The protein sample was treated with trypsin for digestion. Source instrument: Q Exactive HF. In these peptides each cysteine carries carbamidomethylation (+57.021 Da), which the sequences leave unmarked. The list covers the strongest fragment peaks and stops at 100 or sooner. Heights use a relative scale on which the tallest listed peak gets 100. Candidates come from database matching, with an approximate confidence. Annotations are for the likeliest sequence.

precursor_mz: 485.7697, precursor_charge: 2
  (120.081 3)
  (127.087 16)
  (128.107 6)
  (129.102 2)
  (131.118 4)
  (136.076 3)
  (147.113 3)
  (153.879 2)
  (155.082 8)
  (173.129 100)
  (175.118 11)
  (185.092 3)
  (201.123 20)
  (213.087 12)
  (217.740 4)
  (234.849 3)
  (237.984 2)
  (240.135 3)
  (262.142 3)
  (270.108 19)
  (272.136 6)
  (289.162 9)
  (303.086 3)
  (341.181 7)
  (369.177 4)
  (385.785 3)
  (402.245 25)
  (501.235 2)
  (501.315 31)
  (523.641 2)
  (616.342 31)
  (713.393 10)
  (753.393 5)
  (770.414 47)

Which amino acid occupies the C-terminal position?
R, arginine.

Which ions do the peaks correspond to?
internal GP-28 (127.087), internal GP (155.082), a2 (173.129), y1 (175.118), internal PD-28 (185.092), b2 (201.123), internal PD (213.087), b3-18 (240.135), internal GPD (270.108), y2-17 (272.136), y2 (289.162), internal GPDV (369.177), y3 (402.245), y4 (501.315), y5 (616.342), y6 (713.393), y7-17 (753.393), y7 (770.414)

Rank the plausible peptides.
SLGPDVINR, 0.99

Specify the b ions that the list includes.
b2.